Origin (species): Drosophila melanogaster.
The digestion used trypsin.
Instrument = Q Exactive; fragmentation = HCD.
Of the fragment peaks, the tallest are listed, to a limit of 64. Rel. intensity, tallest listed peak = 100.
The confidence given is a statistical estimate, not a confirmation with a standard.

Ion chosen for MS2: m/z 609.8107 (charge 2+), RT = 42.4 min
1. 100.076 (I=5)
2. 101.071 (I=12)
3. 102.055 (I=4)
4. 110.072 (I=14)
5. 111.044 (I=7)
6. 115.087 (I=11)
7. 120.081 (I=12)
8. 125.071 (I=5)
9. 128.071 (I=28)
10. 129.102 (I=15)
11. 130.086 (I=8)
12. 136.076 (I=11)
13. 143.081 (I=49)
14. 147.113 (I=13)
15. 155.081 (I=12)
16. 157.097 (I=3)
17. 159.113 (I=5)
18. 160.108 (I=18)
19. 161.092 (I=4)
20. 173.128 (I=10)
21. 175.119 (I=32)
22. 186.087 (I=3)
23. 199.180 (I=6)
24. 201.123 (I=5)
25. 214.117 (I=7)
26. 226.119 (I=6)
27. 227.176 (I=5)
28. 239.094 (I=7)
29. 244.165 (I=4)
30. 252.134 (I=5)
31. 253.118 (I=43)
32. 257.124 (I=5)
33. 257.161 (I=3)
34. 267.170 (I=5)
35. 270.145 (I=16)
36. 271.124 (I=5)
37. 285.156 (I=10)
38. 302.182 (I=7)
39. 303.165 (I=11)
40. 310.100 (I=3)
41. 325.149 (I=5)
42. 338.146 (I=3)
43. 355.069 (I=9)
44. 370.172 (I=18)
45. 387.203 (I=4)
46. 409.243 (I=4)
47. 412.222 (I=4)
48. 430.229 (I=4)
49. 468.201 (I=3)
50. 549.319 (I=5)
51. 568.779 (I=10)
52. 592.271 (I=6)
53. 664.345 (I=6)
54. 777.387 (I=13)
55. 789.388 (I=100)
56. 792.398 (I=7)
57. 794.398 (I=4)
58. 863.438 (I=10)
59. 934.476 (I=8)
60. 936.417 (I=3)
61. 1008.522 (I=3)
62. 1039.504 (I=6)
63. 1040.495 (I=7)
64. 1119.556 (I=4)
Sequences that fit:
#1 VGGAAAQDVFQR, probable
Molecular formula: C52H83N17O17
Precursor mass error: -6.9 ppm
Protein match: Protein chiffon (chif, Q9NK54)
Protein positions: 601-612
Species: Drosophila melanogaster
Neutral mass: 1217.607 Da
Explained peaks: {"175.119": "y1", "549.319": "y4", "664.345": "y5", "792.398": "y6", "863.438": "y7", "934.476": "y8", "1119.556": "y11", "157.097": "b2", "214.117": "b3", "285.156": "b4", "129.102": "a2", "257.161": "a4", "101.071": "Q immonium", "120.081": "F immonium"}